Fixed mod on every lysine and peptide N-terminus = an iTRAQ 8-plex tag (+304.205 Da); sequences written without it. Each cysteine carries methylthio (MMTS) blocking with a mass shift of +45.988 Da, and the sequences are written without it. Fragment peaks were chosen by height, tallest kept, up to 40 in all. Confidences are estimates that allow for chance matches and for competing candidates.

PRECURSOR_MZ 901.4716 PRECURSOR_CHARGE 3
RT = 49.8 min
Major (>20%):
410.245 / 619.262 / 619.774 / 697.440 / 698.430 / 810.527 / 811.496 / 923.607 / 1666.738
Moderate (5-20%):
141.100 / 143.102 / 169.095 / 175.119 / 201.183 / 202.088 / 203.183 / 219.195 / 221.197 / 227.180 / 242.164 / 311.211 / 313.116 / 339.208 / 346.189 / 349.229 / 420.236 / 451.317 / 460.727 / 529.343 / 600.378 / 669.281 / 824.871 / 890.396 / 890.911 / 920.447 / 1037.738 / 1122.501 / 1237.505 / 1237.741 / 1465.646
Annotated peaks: 175.119 (y(1)) | 346.189 (b(3)^2) | 420.236 (b(1)) | 460.727 (b(5)^2) | 529.343 (y(5)) | 600.378 (y(6)) | 619.262 (b(8)^2) | 697.440 (y(7)) | 810.527 (y(8)) | 890.396 (b(13)^2) | 920.447 (b(5)) | 923.607 (y(9)) | 1122.501 (b(7)) | 1237.505 (b(8)) | 1237.741 (y(12)) | 1465.646 (b(10)) | 1666.738 (b(12))
What it could be:
#1 DRDNDSDDVESNLLLPAGIALR 99%
Molecular formula: C106[13C]7H188N33[15N]O42; Calculated mass: 2701.3826 Da; Precursor mass error: +3.9 ppm; Explained intensity: 60%; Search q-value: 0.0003; Species: Homo sapiens; Order not shown by the fragments: R2-D3, N4-D5, S6-D7, V9-E10, S11-N12, G18-L21

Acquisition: The sample is from Homo sapiens. Conditions of this sample: strain: Calu-3; material: cells. Proteolysis: trypsin. Measured on TripleTOF 5600.